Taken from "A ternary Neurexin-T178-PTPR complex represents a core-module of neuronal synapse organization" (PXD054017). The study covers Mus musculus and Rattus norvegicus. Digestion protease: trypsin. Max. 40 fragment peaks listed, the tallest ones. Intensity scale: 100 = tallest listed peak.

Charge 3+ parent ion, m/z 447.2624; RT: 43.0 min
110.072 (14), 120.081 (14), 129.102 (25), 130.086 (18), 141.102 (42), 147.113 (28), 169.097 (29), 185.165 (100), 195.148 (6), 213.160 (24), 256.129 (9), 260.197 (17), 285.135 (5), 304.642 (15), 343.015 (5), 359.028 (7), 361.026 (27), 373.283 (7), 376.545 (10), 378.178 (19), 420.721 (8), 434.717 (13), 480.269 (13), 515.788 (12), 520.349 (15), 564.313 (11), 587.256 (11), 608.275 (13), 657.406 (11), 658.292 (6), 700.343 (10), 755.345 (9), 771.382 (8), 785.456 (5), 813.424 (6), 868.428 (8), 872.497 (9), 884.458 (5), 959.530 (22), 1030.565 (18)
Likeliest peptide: IVPASSQHFLLK - confident, 99%
Formula: C63H102N16O16 | Calculated monoisotopic mass: 1338.7660 Da | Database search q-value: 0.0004 | Stretches of unproven order: I1-V2, S6-Q7
Ion assignments: 110.072 is imm H, 120.081 is imm F, 129.102 is y1-18, 130.086 is y1-17, 141.102 is internal PA-28, 147.113 is y1, 169.097 is internal PA, 185.165 is a2, 195.148 is b2-18, 213.160 is b2, 256.129 is internal PAS, 260.197 is y2, 285.135 is internal HF, 373.283 is y3, 376.545 is y10(3+), 480.269 is y8(2+), 515.788 is y9(2+), 520.349 is y4, 564.313 is y10(2+), 608.275 is internal PASSQH, 657.406 is y5, 872.497 is y7, 959.530 is y8, 1030.565 is y9